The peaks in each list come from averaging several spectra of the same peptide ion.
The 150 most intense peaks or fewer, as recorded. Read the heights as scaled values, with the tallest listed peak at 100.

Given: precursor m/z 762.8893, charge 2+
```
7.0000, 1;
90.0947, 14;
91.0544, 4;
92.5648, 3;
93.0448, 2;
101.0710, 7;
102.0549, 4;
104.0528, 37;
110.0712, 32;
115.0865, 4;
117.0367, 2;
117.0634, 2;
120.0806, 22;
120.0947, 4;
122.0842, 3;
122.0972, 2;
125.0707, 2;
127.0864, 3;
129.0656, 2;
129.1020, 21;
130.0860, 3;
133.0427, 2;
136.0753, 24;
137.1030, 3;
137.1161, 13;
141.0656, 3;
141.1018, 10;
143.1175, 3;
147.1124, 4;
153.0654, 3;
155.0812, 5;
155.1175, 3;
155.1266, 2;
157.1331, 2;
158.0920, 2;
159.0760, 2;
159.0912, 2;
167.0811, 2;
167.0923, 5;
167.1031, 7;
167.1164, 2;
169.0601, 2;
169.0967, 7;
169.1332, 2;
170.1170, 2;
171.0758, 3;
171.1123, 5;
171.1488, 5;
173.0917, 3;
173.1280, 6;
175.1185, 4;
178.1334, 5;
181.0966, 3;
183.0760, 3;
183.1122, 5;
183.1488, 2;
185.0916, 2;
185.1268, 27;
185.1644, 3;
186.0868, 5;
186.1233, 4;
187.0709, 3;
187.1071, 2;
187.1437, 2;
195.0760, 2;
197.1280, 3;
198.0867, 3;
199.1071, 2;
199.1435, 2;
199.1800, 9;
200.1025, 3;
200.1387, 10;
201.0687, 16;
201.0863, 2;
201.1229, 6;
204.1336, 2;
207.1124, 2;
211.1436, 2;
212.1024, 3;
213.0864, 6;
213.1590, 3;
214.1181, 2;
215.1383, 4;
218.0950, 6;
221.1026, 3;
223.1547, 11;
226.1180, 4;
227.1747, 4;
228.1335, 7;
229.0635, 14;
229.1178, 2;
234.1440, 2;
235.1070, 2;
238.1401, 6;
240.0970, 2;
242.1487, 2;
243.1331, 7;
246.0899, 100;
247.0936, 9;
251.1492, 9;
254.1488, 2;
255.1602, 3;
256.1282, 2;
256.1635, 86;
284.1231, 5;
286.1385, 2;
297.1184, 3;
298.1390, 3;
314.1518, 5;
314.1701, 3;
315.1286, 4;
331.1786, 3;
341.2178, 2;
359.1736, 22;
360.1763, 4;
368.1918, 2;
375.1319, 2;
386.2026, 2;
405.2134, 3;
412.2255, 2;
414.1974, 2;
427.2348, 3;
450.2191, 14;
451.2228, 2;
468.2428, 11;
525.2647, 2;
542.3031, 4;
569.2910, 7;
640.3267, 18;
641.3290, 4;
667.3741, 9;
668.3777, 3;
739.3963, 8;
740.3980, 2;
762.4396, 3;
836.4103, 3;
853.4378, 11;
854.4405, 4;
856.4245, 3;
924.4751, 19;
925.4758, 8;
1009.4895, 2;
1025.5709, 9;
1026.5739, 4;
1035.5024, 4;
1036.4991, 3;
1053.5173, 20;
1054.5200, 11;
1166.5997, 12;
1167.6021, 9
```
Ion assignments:
185.1268 → y1 +R[Label:13C(6)15N(4)]
256.1635 → y2 +A
468.2428 → y4 +PD
569.2910 → y5 +T
640.3267 → y6 +A
739.3963 → y7 +V
853.4378 → y8 +N
924.4751 → y9 +A
1053.5173 → y10 +E
1166.5997 → y11 +I
246.0899 → b2 +MN
359.1736 → b3 +I
167.1164 → y1-H2O
836.4103 → y8-NH3
1035.5024 → y10-H2O
229.0635 → b2-NH3
218.0950 → a2
331.1786 → a3
143.1175 → int(VA-CO)
155.0812 → int(AT-H2O)
158.0920 → int(AN-CO)
159.0760 → int(DA-CO)
171.1123 → int(VA)
173.0917 → int(AT)
181.0966 → int(TP-H2O)
183.0760 → int(EA-H2O)
185.0916 → int(PD-CO)
186.0868 → int(AN)
186.1233 → int(NV-CO)
187.0709 → int(DA)
199.1071 → int(TP)
199.1800 → int(II-CO)
200.1387 → int(NI-CO)
201.0863 → int(EA)
213.0864 → int(PD)
214.1181 → int(NV)
215.1383 → int(IE-CO)
227.1747 → int(II)
228.1335 → int(NI)
243.1331 → int(IE)
284.1231 → int(PDA)
297.1184 → int(EAN-H2O)
314.1701 → int(IEA)
315.1286 → int(EAN)
341.2178 → int(NII)
386.2026 → int(NVAT)
414.1974 → int(EANV)
102.0549 → immonium E
104.0528 → immonium M
247.0936 → b2 M+1
360.1763 → b3 M+1
641.3290 → y6 M+1
740.3980 → y7 M+1
854.4405 → y8 M+1
925.4758 → y9 M+1
1036.4991 → y10-H2O M+1
1054.5200 → y10 M+1
1167.6021 → y11 M+1
Plausible peptides:
  MNIIEANVATPDAR[Label:13C(6)15N(4)], 0.99
Modifications: a heavy SILAC label on R14 | Chemical formula: C57[13C]6H107N15[15N]4O22S | Theoretical neutral mass: 1523.7641 Da | Backbone bonds with an ion: 11 of 13 | Protein: 6,7-dimethyl-8-ribityllumazine synthase (ribE, P61714) | Species: Escherichia coli | Order taken from the database: M1-N2, P11-D12

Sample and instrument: The sample was taken from Escherichia coli. The spectra were recorded with HCD fragmentation.